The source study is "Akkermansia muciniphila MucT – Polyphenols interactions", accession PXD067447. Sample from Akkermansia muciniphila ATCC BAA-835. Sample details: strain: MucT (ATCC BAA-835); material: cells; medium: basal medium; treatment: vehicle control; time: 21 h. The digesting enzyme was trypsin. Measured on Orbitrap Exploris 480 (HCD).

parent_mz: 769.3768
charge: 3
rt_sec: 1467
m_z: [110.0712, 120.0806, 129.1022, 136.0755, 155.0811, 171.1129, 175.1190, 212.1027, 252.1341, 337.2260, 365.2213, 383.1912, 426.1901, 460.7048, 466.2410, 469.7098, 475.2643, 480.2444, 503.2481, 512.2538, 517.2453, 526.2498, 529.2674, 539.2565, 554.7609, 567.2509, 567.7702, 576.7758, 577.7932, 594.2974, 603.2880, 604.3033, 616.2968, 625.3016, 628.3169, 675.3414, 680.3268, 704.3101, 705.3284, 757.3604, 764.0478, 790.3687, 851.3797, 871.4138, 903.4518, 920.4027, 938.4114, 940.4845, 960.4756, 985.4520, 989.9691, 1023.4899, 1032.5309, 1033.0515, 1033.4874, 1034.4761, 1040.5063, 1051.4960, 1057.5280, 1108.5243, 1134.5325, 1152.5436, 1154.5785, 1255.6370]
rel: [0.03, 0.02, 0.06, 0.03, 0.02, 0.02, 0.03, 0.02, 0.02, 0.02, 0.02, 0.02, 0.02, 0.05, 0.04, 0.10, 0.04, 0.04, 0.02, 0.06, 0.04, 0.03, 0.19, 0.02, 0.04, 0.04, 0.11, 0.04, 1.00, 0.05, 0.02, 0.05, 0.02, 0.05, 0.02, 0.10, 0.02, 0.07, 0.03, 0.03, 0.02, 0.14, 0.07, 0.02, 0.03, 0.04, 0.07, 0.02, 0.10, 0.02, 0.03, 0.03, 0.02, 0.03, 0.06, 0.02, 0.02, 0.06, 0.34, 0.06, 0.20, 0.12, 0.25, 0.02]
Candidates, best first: {"GTAEAHHFSITPPGIDAESVNR": "99%"}
Modified residues: none | Elemental formula: C99H152N30O34 | Share of listed intensity explained: 85% | Backbone bonds with an ion: 14 of 21 | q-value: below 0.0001 | Taxon: Akkermansia muciniphila
Assignments:
  577.7932 y11^2+
  1057.5280 y10
  1154.5785 y11
  1134.5325 b11-18
  529.2674 y10^2+
  790.3687 y7
  1152.5436 b11
  567.7702 b11-18^2+
  675.3414 y6
  960.4756 y9
  469.7098 b9^2+
  851.3797 b8
  704.3101 b7
  938.4114 b9
  1033.4874 b10-18
  1051.4960 b10
  460.7048 b9-18^2+
  604.3033 y5
  625.3016 b12^2+
  576.7758 b11^2+
  567.2509 b6
  475.2643 y4
  480.2444 PPGID internal
  920.4027 b9-18
  517.2453 b10-18^2+
  526.2498 b10^2+
  175.1190 y1
  903.4518 y8
  110.0712 H immonium
  252.1341 PPG internal
  155.0811 PG internal
  616.2968 b12-18^2+
  171.1129 GI internal
  212.1027 b3-18
  120.0806 F immonium
  1255.6370 y12
  383.1912 PGID internal
  539.2565 a6
  628.3169 y12^2+
  1040.5063 y10-17
  365.2213 PPGI internal
  426.1901 b8^2+